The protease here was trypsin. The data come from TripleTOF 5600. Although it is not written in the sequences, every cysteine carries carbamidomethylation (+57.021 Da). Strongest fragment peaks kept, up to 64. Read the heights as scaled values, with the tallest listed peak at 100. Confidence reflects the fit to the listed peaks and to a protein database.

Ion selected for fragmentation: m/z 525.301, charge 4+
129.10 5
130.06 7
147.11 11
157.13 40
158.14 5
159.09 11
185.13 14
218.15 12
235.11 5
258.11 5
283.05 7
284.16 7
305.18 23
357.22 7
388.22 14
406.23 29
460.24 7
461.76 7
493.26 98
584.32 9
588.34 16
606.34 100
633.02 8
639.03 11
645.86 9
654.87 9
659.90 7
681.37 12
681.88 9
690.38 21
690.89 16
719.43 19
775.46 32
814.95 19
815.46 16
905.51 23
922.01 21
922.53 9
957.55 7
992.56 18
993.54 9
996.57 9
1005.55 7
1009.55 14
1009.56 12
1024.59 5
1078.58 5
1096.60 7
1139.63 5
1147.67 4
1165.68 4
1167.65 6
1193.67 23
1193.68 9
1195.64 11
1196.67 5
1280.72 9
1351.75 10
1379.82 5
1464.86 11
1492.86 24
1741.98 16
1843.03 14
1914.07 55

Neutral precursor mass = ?
By the relation M = (m/z − 1.00728) × 4, M is 2097.175 Da.

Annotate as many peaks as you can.
147.11 -> y1 +K, 218.15 -> y2 +A, 305.18 -> y3 +S, 406.23 -> y4 +T, 493.26 -> y5 +S, 606.34 -> y6 +L, 719.43 -> y7 +I, 905.51 -> y8 +W, 814.95 -> y14++, 1741.98 -> y15 +I, 1843.03 -> y16 +T, 922.01 -> y16++, 1914.07 -> y17 +A, 185.13 -> b2 +AL, 1193.68 -> b11, 690.38 -> b12++ +W, 1492.86 -> b13 +I, 129.10 -> y1-H2O, 388.22 -> y4-H2O, 588.34 -> y6-H2O, 1005.55 -> y18-NH3++, 681.37 -> b12-H2O++, 157.13 -> a2, 1165.68 -> a11, 159.09 -> Imm-W

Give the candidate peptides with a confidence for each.
ALATIVRPHFSWILSTSAK 0.99